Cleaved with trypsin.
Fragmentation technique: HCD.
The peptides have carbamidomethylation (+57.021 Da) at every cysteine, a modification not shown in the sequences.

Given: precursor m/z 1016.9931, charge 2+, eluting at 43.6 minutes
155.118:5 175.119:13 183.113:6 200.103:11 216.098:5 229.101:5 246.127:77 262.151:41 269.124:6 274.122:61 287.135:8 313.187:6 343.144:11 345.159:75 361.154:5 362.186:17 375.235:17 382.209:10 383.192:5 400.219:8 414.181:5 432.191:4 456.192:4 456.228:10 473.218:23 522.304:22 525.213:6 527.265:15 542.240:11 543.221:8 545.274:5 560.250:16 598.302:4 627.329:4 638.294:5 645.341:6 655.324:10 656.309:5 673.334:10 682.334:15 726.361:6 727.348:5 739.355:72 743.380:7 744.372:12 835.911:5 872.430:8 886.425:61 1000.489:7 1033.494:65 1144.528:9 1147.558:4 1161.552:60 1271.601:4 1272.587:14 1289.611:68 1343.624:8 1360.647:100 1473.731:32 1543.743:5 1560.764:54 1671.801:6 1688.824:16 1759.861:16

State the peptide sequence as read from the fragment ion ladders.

From precursor m/z 1016.9931 and charge 2+, the neutral mass comes to 2031.972 Da.

y ladder, read from the C-terminal end, beginning with water plus a proton (19.018):
y1 175.119: +156.101 = R
y2 262.151: +87.032 = S
y3 375.235: +113.084 = L/I
y4 522.304: +147.069 = F
y5 682.334: +160.030 = C(+57.02)
y6 739.355: +57.021 = G
y7 886.425: +147.070 = F
y8 1033.494: +147.069 = F
y9 1161.552: +128.058 = Q
y10 1289.611: +128.059 = Q
y11 1360.647: +71.036 = A
y12 1473.731: +113.084 = L/I
y13 1560.764: +87.033 = S
y14 1688.824: +128.060 = Q
y15 1759.861: +71.037 = A
Final y -> MH+: 273.12 = a gap that fits C(+57.02) + L/I, or S + W (order open)

b series, reading in from the N-terminus, initial value a proton (1.007):
b2 274.122: +273.115 = a gap that fits C(+57.02) + L/I, or S + W (order open)
b3 345.159: +71.037 = A
b4 473.218: +128.059 = Q
b5 560.250: +87.032 = S
b6 673.334: +113.084 = L/I
b7 744.372: +71.038 = A
b8 872.430: +128.058 = Q
b9 1000.489: +128.059 = Q
b10 1147.558: +147.069 = F

The steps fix <gap 273.115>AQSLAQQFFGCFLSR, where a mass stands for residues that they leave open. I and L are not distinguished.

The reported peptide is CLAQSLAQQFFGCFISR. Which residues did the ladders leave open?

273.115 = C[+57.0215]L (calculated 273.115)
The peptide's calculated mass is 2031.966 Da.

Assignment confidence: 99%
Explained peaks:
175.119	y1+
200.103	AQ internal
216.098	QS internal
246.127	a2+
262.151	y2+
269.124	AQS-H2O internal
274.122	b2+
287.135	AQS internal
313.187	LAQ internal
345.159	b3+
375.235	y3+
400.219	LAQS internal
456.192	b4-NH3+
473.218	b4+
522.304	y4+
542.240	b5-H2O+
543.221	b5-NH3+
560.250	b5+
645.341	a6+
655.324	b6-H2O+
656.309	b6-NH3+
673.334	b6+
682.334	y5+
726.361	b7-H2O+
727.348	b7-NH3+
739.355	y6+
744.372	b7+
835.911	y14-H2O++
872.430	b8+
886.425	y7+
1000.489	b9+
1033.494	y8+
1144.528	y9-NH3+
1147.558	b10+
1161.552	y9+
1271.601	y10-H2O+
1272.587	y10-NH3+
1289.611	y10+
1343.624	y11-NH3+
1360.647	y11+
1473.731	y12+
1543.743	y13-NH3+
1560.764	y13+
1671.801	y14-NH3+
1688.824	y14+
1759.861	y15+